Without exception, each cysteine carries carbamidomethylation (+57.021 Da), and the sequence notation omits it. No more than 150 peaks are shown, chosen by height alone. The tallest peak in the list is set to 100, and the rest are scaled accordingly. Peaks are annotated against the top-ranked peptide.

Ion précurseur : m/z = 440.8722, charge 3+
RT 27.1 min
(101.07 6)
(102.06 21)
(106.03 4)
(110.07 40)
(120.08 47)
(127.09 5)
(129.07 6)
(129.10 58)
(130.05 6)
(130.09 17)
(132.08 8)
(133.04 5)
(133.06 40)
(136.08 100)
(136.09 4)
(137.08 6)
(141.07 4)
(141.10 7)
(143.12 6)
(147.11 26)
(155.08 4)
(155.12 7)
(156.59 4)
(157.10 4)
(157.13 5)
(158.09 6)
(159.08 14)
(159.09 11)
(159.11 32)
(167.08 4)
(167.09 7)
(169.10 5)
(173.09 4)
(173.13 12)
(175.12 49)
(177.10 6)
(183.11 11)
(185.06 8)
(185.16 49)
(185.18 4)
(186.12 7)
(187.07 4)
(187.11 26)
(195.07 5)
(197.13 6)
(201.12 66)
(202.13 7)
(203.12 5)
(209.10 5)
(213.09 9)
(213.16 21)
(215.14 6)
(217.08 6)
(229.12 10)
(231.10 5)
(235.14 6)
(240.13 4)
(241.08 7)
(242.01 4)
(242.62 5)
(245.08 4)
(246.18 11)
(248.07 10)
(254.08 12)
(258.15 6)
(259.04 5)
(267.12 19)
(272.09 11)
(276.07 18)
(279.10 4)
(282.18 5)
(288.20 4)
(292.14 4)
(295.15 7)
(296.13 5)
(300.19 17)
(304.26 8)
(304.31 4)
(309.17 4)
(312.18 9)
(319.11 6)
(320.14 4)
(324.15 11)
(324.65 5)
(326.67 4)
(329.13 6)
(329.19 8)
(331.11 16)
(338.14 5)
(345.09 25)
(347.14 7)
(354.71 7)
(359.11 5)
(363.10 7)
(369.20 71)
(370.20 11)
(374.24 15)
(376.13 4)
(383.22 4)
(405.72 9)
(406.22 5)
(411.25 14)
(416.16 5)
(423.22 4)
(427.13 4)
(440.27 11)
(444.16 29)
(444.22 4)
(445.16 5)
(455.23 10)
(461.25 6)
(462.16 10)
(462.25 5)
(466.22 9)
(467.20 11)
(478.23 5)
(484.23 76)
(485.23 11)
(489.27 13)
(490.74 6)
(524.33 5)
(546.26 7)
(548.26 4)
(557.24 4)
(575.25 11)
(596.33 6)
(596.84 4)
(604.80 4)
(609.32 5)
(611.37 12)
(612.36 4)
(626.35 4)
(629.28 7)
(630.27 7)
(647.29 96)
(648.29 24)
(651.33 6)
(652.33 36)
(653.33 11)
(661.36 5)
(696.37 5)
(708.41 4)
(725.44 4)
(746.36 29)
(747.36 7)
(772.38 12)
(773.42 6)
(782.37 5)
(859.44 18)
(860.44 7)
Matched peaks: {"110.07": "imm(H)", "133.04": "imm(C(cam))", "136.08": "imm(Y)", "137.08": "imm(Y) iso1", "156.59": "y(2)^2", "158.09": "y(1)-17", "159.11": "int SV-28", "169.10": "int SV-18", "175.12": "y(1)", "185.16": "int VL-28", "187.11": "int SV", "213.16": "int VL", "242.62": "y(4)^2", "248.07": "a(2)", "276.07": "b(2)", "279.10": "int YN(+0.98)", "282.18": "int SVL-18", "295.15": "y(2)-17", "300.19": "int SVL", "312.18": "y(2)", "324.15": "y(5)^2", "324.65": "y(5)^2 iso1", "329.13": "int CSV-18", "345.09": "b(3)-18", "347.14": "int CSV", "363.10": "b(3)", "369.20": "y(3)", "370.20": "y(3) iso1", "444.16": "b(4)-18", "445.16": "b(4)-18 iso1", "462.16": "b(4)", "467.20": "y(4)-17", "484.23": "y(4)", "485.23": "y(4) iso1", "557.24": "b(5)-18", "575.25": "b(5)", "630.27": "y(5)-17", "647.29": "y(5)", "648.29": "y(5) iso1", "746.36": "y(6)", "747.36": "y(6) iso1", "859.44": "y(7)", "860.44": "y(7) iso1"}
Proposed sequence: DCSVLVYN(+0.98)GHR
Chance of being right: 0.99
PTMs: deamidation on N8
Elemental formula: C55H85N17O19S
Calculated mass: 1319.5928 Da
Precursor error: +1.5 ppm
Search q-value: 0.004
Order not shown by the fragments: D1-C2

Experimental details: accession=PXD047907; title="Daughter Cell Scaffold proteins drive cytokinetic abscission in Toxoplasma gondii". The biological source of the sample is Toxoplasma gondii GT1. Conditions of this sample: material: tachyzoites. Enzyme used for proteolysis: trypsin. Data were collected on Q Exactive.